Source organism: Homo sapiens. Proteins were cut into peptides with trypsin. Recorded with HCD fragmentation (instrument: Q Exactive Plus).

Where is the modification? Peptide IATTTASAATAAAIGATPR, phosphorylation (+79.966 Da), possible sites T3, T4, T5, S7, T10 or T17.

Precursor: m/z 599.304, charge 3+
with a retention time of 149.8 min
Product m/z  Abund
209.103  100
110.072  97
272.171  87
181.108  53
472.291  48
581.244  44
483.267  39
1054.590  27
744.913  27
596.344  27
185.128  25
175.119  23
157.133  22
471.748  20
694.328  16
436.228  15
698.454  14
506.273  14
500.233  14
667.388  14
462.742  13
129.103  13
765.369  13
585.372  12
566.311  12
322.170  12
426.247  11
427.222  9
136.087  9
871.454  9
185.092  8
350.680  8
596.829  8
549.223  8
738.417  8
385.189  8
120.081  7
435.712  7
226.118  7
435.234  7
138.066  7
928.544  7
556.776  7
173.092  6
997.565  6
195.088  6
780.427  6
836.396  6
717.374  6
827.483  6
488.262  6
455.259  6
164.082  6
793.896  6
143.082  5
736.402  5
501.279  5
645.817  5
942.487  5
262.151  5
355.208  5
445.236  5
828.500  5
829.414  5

IATTTASAATAAAIGAT(ph)PR, with T17 as the site. y5 at 581.244, y6 at 694.328 and y7 at 765.369: consistent with T17, not with T10. Putting the modification on T17 matches y5 at 581.244, y6 at 694.328 and y7 at 765.369; putting it on S7 does not. Modification at T17 explains y5 at 581.244, y6 at 694.328 and y7 at 765.369; modification at T5 does not.

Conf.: 0.99
Fragment ions: 175.119 y1 | 272.171 y2 | 581.244 y5 | 694.328 y6 | 765.369 y7 | 836.396 y8 | 185.128 b2 | 488.262 b5 | 717.374 b8 | 355.208 y3-H3PO4 | 426.247 y4-H3PO4 | 483.267 y5-H3PO4 | 596.344 y6-H3PO4 | 667.388 y7-H3PO4 | 738.417 y8-H3PO4 | 645.817 y14-H2O^2+ | 871.454 b10-H2O | 942.487 b11-H2O | 157.133 a2
Probable second peptide in the scan: HAPSLHGS(ph)TELLPLSR (3+), giving 209.103 b2 | 262.151 y2 | 472.291 y4 | 506.273 b5 | 585.372 y5 | 698.454 y6 | 928.544 y8